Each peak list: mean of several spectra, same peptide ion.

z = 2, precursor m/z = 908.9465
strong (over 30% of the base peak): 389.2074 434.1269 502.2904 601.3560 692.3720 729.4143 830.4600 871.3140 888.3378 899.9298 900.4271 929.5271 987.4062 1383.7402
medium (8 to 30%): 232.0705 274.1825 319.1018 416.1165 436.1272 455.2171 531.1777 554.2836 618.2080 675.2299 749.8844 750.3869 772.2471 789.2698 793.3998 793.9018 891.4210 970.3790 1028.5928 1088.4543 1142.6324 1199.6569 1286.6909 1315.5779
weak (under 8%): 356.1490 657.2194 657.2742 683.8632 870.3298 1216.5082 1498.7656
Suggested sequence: C[Carbamidomethyl]ASDPSGNVVTQVLDVR
Assignment confidence: confident
Other candidates: none close
Modifications: carbamidomethylation on C1
Formula: C74H125N23O28S
Theoretical neutral mass: 1815.8785 Da
Bond coverage: 14 of 16
Stretches of unproven order: C1-A2, V16-R17
Fragment assignments:
232.07  b(2)
274.18  y(2)
319.10  b(3)
356.15  int PSGN
389.21  y(3)
416.12  b(4)-H2O
434.13  b(4)
455.22  int PSGNV
502.29  y(4)
531.18  b(5)
554.28  int PSGNVV
601.36  y(5)
618.21  b(6)
657.22  b(7)-H2O
675.23  b(7)
683.86  y(13)-NH3++
692.37  y(13)++
729.41  y(6)
749.88  y(14)++
750.39  y(14)++ 13C
772.25  b(8)-NH3
789.27  b(8)
793.40  y(15)++
793.90  y(15)++ 13C
830.46  y(7)
870.33  b(9)-H2O
871.31  b(9)-NH3
888.34  b(9)
899.93  parent-H2O++
900.43  parent-NH3++
929.53  y(8)
970.38  b(10)-NH3
987.41  b(10)
1028.59  y(9)
1088.45  b(11)
1142.63  y(10)
1199.66  y(11)
1216.51  b(12)
1286.69  y(12)
1315.58  b(13)
1383.74  y(13)
1498.77  y(14)

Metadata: Source organism: Zea mays. Ions fragmented via CID.